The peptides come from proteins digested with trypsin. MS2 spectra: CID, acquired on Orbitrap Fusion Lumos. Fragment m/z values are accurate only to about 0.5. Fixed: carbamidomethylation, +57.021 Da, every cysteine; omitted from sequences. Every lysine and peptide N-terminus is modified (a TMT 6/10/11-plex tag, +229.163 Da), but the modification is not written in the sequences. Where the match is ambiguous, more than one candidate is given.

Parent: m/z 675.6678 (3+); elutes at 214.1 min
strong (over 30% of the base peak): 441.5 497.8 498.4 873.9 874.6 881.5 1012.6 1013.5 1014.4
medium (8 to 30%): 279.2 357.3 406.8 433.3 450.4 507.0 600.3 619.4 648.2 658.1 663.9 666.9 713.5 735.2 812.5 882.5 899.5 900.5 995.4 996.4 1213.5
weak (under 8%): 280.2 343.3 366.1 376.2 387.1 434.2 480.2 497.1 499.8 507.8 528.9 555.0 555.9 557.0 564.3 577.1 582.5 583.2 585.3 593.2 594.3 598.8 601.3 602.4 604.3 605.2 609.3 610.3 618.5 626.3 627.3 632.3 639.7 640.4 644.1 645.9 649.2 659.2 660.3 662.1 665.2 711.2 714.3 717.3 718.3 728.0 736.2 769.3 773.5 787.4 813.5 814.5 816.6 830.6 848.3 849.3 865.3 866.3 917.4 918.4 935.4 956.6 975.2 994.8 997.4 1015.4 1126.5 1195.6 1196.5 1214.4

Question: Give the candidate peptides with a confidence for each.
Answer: QGANIVSLPECFNSPY [very high]

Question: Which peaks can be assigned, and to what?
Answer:
y2: 279.2
b5++: 357.3
y3: 366.1
b6++: 406.8
b7++: 450.4
y4: 480.2
b8-H2O++: 497.8
b8++: 507.0
b4: 600.3
b4 13C: 601.3
y5: 627.3
b5: 713.5
b5 13C: 714.3
y6: 787.4
b6: 812.5
b6 13C: 813.5
b14++: 873.9
b7-H2O: 881.5
b7: 899.5
y8-H2O: 995.4
y8-NH3: 996.4
y8-NH3 13C: 997.4
b8: 1012.6
y8: 1013.5
y8 13C: 1014.4
y9: 1126.5
y10: 1213.5
y10 13C: 1214.4

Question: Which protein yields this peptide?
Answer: Omega-amidase NIT2 (Nit2, Q497B0), residues 34 to 49.

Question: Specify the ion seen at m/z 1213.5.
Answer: Identity of m/z 1213.5: y10 - the last 10 residues (SLPECFNSPY), charge 1+.

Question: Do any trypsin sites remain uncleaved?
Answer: There are none.

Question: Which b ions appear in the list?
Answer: b4, b5, b6, b7, b8 and b14.